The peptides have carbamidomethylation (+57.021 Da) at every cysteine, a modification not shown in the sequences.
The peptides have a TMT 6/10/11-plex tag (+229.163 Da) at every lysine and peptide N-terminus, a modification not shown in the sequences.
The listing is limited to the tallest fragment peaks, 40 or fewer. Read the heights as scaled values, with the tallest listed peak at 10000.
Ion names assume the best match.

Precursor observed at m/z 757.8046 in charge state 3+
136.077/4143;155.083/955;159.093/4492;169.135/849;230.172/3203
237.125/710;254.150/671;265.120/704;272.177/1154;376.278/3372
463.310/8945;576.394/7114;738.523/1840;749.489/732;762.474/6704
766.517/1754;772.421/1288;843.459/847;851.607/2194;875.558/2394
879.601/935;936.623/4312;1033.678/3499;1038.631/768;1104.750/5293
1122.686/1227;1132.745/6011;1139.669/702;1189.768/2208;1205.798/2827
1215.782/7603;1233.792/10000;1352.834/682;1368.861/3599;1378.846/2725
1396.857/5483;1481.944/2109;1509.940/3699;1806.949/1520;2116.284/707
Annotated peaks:
y1 +K 376.278
y2 +S 463.310
y3 +L 576.394
y4 +W 762.474
y5 +L 875.558
y6 +Y 1038.631
y7 +T 1139.669
b5 766.517
b6 +I 879.601
b7 +G 936.623
b8 +P 1033.678
b9 +V 1132.745
b10 +T 1233.792
b11 +Y 1396.857
b12 +L 1509.940
b5-NH3 749.489
b10-H2O 1215.782
b11-H2O 1378.846
a5 738.523
a6 851.607
a9 1104.750
a10 1205.798
a11 1368.861
a12 1481.944
internal-GP 155.083
internal-TY-CO 237.125
internal-GPV 254.150
internal-TY 265.120
immonium Y 136.077
immonium W 159.093
tag ion 230.172
Interpretation: ARPVLIGPVTYLWLSK
P(correct): 0.99
Runners-up: none found
PTMs: only the fixed ones | Precursor mass error: -0.0 ppm | Share of listed intensity explained: 91% | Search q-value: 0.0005 | Neutral mass: 2270.392 Da | Order not shown by the fragments: A1-L5

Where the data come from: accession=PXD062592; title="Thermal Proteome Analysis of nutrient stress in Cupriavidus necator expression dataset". The sample was prepared from Cupriavidus necator H16. Experimental condition: strain: H16; material: cells. The proteins underwent trypsin digestion. MS instrument: Q Exactive. Charge deconvolution was applied to those fragments whose charge was readable.